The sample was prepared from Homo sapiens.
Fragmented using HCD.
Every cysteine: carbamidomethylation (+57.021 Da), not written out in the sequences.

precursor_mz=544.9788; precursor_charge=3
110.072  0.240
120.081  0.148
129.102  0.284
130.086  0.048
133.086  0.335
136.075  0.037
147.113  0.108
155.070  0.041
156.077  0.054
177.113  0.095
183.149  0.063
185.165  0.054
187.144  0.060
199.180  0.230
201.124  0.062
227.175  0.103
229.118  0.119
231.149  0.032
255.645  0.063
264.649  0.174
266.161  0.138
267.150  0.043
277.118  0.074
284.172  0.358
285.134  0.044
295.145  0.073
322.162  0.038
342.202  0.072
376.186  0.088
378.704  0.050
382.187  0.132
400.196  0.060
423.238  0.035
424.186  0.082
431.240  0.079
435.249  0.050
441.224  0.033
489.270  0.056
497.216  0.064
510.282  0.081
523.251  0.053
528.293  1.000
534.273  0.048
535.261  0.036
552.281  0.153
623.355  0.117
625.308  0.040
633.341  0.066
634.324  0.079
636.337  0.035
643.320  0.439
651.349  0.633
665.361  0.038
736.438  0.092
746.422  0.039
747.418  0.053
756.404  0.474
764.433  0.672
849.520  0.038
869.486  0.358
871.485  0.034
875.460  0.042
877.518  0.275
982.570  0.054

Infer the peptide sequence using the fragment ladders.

Precursor: m/z 544.9788; charge: 3+; neutral mass: 1631.915 Da.

For the y series, read from the C-terminus and start from water plus a proton (19.018):
y1 147.113: +128.095 = K
y2 284.172: +137.059 = H
y3 431.240: +147.068 = F
y4 528.293: +97.053 = P
y5 643.320: +115.027 = D
y6 756.404: +113.084 = L/I
y7 869.486: +113.082 = L/I
y8 982.570: +113.084 = L/I
Spacing between the final y ion and MH+: 650.35 = a stretch that the mass alone does not identify

b ladder, read from the N-terminal end, beginning with a proton (1.007):
b 423.238: +422.231 = a stretch that the mass alone does not identify
b 552.281: +129.043 = E
b 651.349: +99.068 = V
b 764.433: +113.084 = L/I
b 877.518: +113.085 = L/I

Partial sequence: [422.231]EVLLLDPFHK. I and L are not distinguished.

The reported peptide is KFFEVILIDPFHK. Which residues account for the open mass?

422.231 Da is KFF, whose residues add up to 422.232.
Total: 1631.908 Da calculated, 1631.915 Da from the precursor.

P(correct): 99%
Annotation:
- y4, 528.293
- b6, 764.433
- b5, 651.349
- y6, 756.404
- y5, 643.320
- y2, 284.172
- y7, 869.486
- y1-18, 129.102
- b7, 877.518
- Imm-H, 110.072
- int. IL-28, 199.180
- y4(2+), 264.649
- b4, 552.281
- Imm-F, 120.081
- y2-18, 266.161
- int. PFH, 382.187
- int. EV, 229.118
- a5, 623.355
- y1, 147.113
- int. IL, 227.175
- a6, 736.438
- int. FEV, 376.186
- int. FFE, 424.186
- y4-18, 510.282
- b5-17, 634.324
- y3, 431.240
- int. FE, 277.118
- int. FF, 295.145
- int. EVI, 342.202
- b5-18, 633.341
- int. DPFH, 497.216
- int. EV-28, 201.124
- int. FEVI, 489.270
- y8, 982.570
- int. FFEV, 523.251
- y7(2+), 435.249
- y6(2+), 378.704
- y1-17, 130.086
- b4-18, 534.273
- int. FH, 285.134
- int. FF-28, 267.150
- y5-18, 625.308
- b6-18, 746.422
- y5(2+), 322.162
- a7, 849.520
- b3, 423.238